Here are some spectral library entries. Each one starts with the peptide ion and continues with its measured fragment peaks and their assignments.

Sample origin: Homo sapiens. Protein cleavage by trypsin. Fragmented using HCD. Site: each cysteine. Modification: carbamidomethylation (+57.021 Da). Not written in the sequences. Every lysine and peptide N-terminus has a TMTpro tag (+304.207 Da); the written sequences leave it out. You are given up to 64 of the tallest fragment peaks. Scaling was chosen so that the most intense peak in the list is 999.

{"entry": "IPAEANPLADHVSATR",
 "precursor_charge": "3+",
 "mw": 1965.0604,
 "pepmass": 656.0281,
 "data": [[110.071,140,"imm H"],[141.066,33],[141.102,49,"PA-28 internal"],[158.092,39,"y1-17"],[167.081,33],[169.097,62,"PA internal"],[175.119,124,"y1"],[183.076,42],[183.149,146,"PL-28 internal"],[186.087,67,"AN internal"],[188.303,28],[209.139,31,"HV-28 internal"],[211.144,87,"PL internal"],[227.755,105],[237.134,37,"HV internal"],[253.093,39,"DH internal"],[258.180,92],[270.144,32],[290.183,28],[298.139,142,"PAE internal"],[305.216,83,"tag ion"],[324.129,69,"ADH internal"],[328.907,27],[335.684,76,"y6^2"],[347.202,57,"y3"],[358.220,140],[369.176,44,"PAEA internal"],[390.305,165,"a1"],[393.739,42],[397.207,72,"PLAD internal"],[417.298,60],[418.299,999,"b1"],[428.716,40,"y8^2"],[434.236,205,"y4"],[466.192,31],[483.218,88,"PAEAN internal"],[485.257,53,"y9^2"],[488.173,29],[503.259,32],[533.302,223,"y5"],[533.784,157,"y10^2"],[540.707,32],[547.317,47],[586.390,334,"b3"],[633.340,28],[650.359,35],[652.349,45,"y6-18"],[653.333,46,"y6-17"],[670.360,637,"y6"],[687.438,34,"a4"],[715.431,409,"b4"],[758.477,31,"a5"],[785.388,259,"y7"],[786.469,219,"b5"],[839.407,45,"y8-17"],[856.424,504,"y8"],[872.514,43,"a6"],[900.509,369,"b6"],[969.507,149,"y9"],[979.496,49],[1065.268,28],[1066.559,442,"y10"],[1180.605,37,"y11"],[1548.755,41]]}
Confidence in the match: firm, 99%

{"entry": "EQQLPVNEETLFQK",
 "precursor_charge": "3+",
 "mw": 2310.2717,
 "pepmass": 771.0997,
 "data": [[110.071,61],[120.081,94,"imm F"],[136.075,23],[157.919,23],[165.102,30],[169.133,112,"PV-28 internal"],[187.144,31],[197.128,87,"PV internal"],[204.365,26],[213.087,37],[226.082,39,"NE-18 internal"],[227.749,109],[233.166,34],[233.181,45],[244.093,92,"NE internal"],[290.176,40],[305.215,59,"tag ion"],[311.170,121,"PVN internal"],[314.095,28],[316.626,24],[342.128,27],[345.691,93],[373.136,24,"NEE internal"],[388.291,38],[402.233,38],[406.262,28,"a1"],[434.259,128,"b1"],[440.213,128,"PVNE internal"],[450.757,29],[451.321,390,"y1"],[456.171,51],[524.232,33],[552.228,44],[562.316,98,"b2"],[562.357,93,"y2-17"],[569.254,45,"PVNEE internal"],[579.382,281,"y2"],[621.836,139],[635.267,60],[652.295,117],[662.379,58,"a3"],[689.376,39],[690.374,653,"b3"],[726.447,322,"y3"],[775.465,139,"a4"],[785.449,29,"b4-18"],[786.440,30,"b4-17"],[802.457,48,"y11-18^2"],[803.458,999,"b4"],[839.533,78,"y4"],[999.584,151,"b6"],[1640.222,29]]}
Confidence in the match: firm, 99%

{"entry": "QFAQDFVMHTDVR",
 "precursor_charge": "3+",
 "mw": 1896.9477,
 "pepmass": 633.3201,
 "data": [[110.071,361,"imm H"],[110.679,44],[118.532,47],[120.081,999,"imm F"],[136.076,241],[166.480,48],[175.119,348,"y1"],[200.103,47,"AQ internal"],[203.818,49],[217.082,53,"TD internal"],[227.751,224],[229.119,73],[244.093,131,"QD internal"],[269.107,114,"MH internal"],[274.187,841,"y2"],[294.121,44],[305.158,100,"y5-18^2"],[305.215,104,"tag ion"],[314.165,70,"y5^2"],[315.130,64,"AQD internal"],[326.193,127],[354.141,91,"HTD internal"],[370.677,76,"y6-18^2"],[382.122,46],[389.213,79,"y3"],[392.245,52],[405.282,70,"a1"],[416.107,50],[418.299,55],[420.243,54],[433.273,595,"b1"],[451.322,105],[504.312,72],[551.351,109],[576.368,108],[580.341,476,"b2"],[605.361,135],[619.322,61],[627.318,286,"y5"],[651.379,378,"b3"],[663.361,109],[714.417,114],[747.462,45],[748.463,68],[758.360,357,"y6"],[779.438,69,"b4"],[779.599,48],[794.408,79],[857.426,174,"y7"],[862.482,228],[863.491,376],[871.478,71],[894.463,399,"b5"],[971.517,69],[1004.493,117,"y8"],[1013.540,66,"a6"],[1041.527,118,"b6"],[1119.529,107,"y9"],[1247.574,50,"y10"],[1318.604,76,"y11"]]}
Confidence in the match: good, 90%

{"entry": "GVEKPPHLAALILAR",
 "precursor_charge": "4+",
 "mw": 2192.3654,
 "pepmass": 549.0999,
 "data": [[110.071,199,"imm H"],[120.081,59],[136.076,49],[141.102,107],[158.092,29,"y1-17"],[169.097,112],[175.119,140,"y1"],[185.128,36,"LA internal"],[194.648,46],[207.124,65,"PH-28 internal"],[229.129,30,"y2-17"],[230.171,28],[235.119,33,"PH internal"],[256.165,72,"LAA internal"],[295.677,31],[304.177,58],[305.215,119,"tag ion"],[341.555,24],[342.213,26,"y3-17"],[359.240,29,"y3"],[362.237,58,"b1"],[369.249,47,"LAAL internal"],[388.289,135],[390.210,47],[405.315,28],[418.300,24],[442.612,56],[442.946,74],[451.323,46],[451.943,60,"b7^3"],[452.278,81,"b7^3 13C"],[461.305,135,"b2"],[472.324,59,"y4"],[489.972,24],[497.831,90],[511.328,55],[511.829,999,"b4^2"],[513.651,53],[537.331,39],[560.355,58,"b5^2"],[562.353,40,"a3"],[585.408,64,"y5"],[586.870,29],[590.347,90,"b3"],[607.368,33],[619.277,45],[656.445,139,"y6"],[663.414,24],[663.914,29],[677.412,34,"b7^2"],[677.911,50,"b7^2 13C"],[727.481,309,"y7"],[766.346,67],[840.565,155,"y8"],[866.526,24],[867.531,36],[929.410,98],[977.623,48,"y9"],[978.626,54,"y9 13C"],[1000.446,79],[1074.677,59,"y10"],[1075.679,84],[1171.728,58,"y11"],[1172.732,88]]}
Confidence in the match: firm, 99%

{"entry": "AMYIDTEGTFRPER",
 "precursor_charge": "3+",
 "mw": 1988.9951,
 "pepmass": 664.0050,
 "data": [[110.071,258],[112.087,199,"imm R-17"],[120.081,172,"imm F"],[136.075,631,"imm Y"],[175.119,999,"y1"],[203.102,89],[230.171,174],[249.159,79],[267.116,113,"MY-28 internal"],[295.110,78,"MY internal"],[305.215,149,"tag ion"],[376.253,304,"b1"],[384.186,139,"y3-17"],[401.214,512,"y3"],[431.730,281,"y7^2"],[432.231,336],[451.321,267],[507.292,596,"b2"],[525.261,80],[546.774,579,"y9^2"],[547.276,832],[642.359,131,"a3"],[670.356,642,"b3"],[687.355,105,"y5-17"],[688.353,117],[706.349,97],[742.862,111],[762.350,161],[783.441,114,"b4"],[802.417,96],[808.381,223],[843.900,103],[845.425,304,"y7-17"],[862.450,118,"y7"],[863.454,136],[898.467,220,"b5"],[906.428,78],[906.925,104],[908.939,143],[914.935,212],[915.436,434],[915.935,572],[917.439,424],[917.944,619],[931.450,87],[936.439,108],[974.465,111,"y8-17"],[975.470,137,"y8-17 13C"],[1051.487,78],[1075.517,167,"y9-17"],[1076.514,201,"y9-17 13C"],[1092.543,154,"y9"],[1093.539,172,"y9 13C"],[1147.535,115],[1148.535,116],[1190.544,204,"y10-17"],[1191.543,297,"y10-17 13C"],[1207.565,98,"y10"],[1208.570,103,"y10 13C"],[1261.619,78],[1303.622,95,"y11-17"],[1304.628,166],[1467.690,122],[1598.730,103]]}
Confidence in the match: firm, 99%